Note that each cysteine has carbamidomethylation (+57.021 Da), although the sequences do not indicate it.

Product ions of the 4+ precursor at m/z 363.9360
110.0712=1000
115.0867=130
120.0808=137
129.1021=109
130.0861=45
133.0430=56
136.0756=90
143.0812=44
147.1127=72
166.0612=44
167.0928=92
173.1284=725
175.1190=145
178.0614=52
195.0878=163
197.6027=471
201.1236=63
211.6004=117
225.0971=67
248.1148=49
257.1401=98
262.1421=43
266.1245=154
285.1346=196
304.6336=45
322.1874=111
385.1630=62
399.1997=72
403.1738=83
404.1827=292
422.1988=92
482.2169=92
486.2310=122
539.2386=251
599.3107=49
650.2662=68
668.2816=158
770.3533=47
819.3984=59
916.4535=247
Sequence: SLAAGHPGYISHDK
Confidence: 99%
PTMs: none | Chemical formula: C64H97N19O20 | Precursor mass error: -0.6 ppm | Share of listed intensity explained: 56% | Bonds covered: 8 of 13 | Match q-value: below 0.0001 | Protein match: Folliculin (FLCN, Q8NFG4) | Species: Homo sapiens | Measured neutral mass: 1451.715 Da | Order not shown by the fragments: S1-L2, A3-H6, G8-Y9
Labelled peaks:
110.0712=1000 (imm(H))
115.0867=130 (int AA-28)
120.0808=137 (none)
129.1021=109 (y1-18)
130.0861=45 (y1-17)
133.0430=56 (none)
136.0756=90 (imm(Y))
143.0812=44 (int AA)
147.1127=72 (y1)
166.0612=44 (none)
167.0928=92 (int GH-28)
173.1284=725 (a2)
175.1190=145 (none)
178.0614=52 (none)
195.0878=163 (int GH)
197.6027=471 (none)
201.1236=63 (b2)
211.6004=117 (none)
225.0971=67 (int SH)
248.1148=49 (none)
257.1401=98 (none)
262.1421=43 (y2)
266.1245=154 (int AGH)
285.1346=196 (none)
304.6336=45 (none)
322.1874=111 (none)
385.1630=62 (none)
399.1997=72 (y3)
403.1738=83 (none)
404.1827=292 (none)
422.1988=92 (none)
482.2169=92 (none)
486.2310=122 (y4)
539.2386=251 (none)
599.3107=49 (y5)
650.2662=68 (none)
668.2816=158 (none)
770.3533=47 (none)
819.3984=59 (y7)
916.4535=247 (y8)

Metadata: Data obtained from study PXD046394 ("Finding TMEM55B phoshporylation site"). The specimen is from Homo sapiens. Recorded for this sample: strain: U2OS; material: cells; genotype: TMEM55B wild type-GFP expression (adenovirus); treatment: sodium arsenite; dose: 300 µM; time: 2 h; extract: GFP pull-down, gel band, chymotrypsin digest. Fragment spectra were generated by HCD and measured on Orbitrap Fusion Lumos.